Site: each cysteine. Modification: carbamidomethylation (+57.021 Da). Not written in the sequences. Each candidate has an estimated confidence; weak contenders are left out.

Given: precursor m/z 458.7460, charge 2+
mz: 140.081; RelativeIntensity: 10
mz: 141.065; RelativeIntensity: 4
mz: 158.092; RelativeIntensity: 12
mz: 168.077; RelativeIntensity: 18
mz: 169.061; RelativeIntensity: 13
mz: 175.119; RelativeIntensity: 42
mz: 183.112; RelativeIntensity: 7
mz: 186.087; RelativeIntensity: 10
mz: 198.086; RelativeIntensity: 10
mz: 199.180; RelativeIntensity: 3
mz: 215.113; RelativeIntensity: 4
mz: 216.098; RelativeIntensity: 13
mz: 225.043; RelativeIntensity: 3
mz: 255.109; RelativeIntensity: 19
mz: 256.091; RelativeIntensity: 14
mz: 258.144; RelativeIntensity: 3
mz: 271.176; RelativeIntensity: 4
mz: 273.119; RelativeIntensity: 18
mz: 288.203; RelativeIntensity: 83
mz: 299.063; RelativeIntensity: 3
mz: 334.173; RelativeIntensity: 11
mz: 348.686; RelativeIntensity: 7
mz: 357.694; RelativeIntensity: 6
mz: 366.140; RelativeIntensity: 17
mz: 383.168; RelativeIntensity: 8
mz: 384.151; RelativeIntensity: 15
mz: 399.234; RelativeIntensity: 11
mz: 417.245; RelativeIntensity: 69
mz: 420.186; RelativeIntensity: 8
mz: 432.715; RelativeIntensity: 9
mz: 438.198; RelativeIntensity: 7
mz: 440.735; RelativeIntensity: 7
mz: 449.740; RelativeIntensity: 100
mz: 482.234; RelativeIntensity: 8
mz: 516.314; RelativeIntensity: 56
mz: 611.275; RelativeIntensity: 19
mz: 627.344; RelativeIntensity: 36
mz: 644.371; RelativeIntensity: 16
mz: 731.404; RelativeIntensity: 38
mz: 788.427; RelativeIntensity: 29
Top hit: QGSQVEIR (confident, 99%)
Chemical formula: C37H65N13O14
Intensity explained: 87%
Backbone bonds with an ion: 7 of 7
Precursor neutral mass: 915.477 Da
Residues the ladder does not order: none
Matched peaks:
158.09: a2
168.08: b2-18
169.06: b2-17
175.12: y1
186.09: b2
198.09: int. SQ-18
216.10: int. SQ
255.11: b3-18
256.09: b3-17
271.18: y2-17
273.12: b3
288.20: y2
357.69: y6-17^2
383.17: b4-18
384.15: b4-17
399.23: y3-18
417.25: y3
449.74: precursor-18^2
482.23: b5-18
516.31: y4
611.28: b6-18
627.34: y5-17
644.37: y5
731.40: y6
788.43: y7

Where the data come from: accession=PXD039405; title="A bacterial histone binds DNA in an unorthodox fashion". Sample conditions: organism: Bdellovibrio bacteriovorus; material: cells; extract: whole cell extract; method: Q Exactive, HCD, 120 min gradient. Digestion of the proteins employed trypsin. Ions fragmented via HCD.